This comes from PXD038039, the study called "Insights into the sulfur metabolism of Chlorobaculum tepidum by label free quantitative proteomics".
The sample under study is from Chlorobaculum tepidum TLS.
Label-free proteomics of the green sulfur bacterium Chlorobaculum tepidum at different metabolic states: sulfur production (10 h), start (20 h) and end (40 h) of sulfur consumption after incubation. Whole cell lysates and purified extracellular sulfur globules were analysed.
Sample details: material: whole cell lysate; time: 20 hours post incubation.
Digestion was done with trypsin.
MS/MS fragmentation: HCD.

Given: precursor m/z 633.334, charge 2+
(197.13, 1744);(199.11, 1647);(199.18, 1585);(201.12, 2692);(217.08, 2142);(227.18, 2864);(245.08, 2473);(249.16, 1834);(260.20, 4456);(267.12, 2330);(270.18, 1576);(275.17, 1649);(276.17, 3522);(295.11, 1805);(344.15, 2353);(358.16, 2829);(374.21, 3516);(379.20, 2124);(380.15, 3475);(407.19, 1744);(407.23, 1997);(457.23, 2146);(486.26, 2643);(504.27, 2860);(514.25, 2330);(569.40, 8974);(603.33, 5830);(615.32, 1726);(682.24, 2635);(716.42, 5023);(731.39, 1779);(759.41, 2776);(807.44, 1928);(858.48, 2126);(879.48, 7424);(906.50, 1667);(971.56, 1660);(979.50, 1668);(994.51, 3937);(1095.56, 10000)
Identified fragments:
m/z 260.20: y2
m/z 504.27: y4
m/z 603.33: y5
m/z 716.42: y6
m/z 879.48: y7
m/z 994.51: y8
m/z 1095.56: y9
m/z 486.26: y4-H2O
m/z 344.15: int(VDE)
m/z 358.16: int(DEI)
m/z 380.15: int(TDY)
m/z 457.23: int(IVDE)
Top candidate: AVTDYIVDEIK - 99%
Mods: none; Elemental formula: C57H92N12O20; Calculated mass: 1264.6551 Da; Matched intensity: 44%; Bond coverage: 7 of 10; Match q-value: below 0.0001; Protein match: Ribosomal silencing factor RsfS (rsfS, Q8KG28); Measured neutral mass: 1264.653 Da; Order not fixed by the main ion series: A1-V2, D8-E9, I10-K11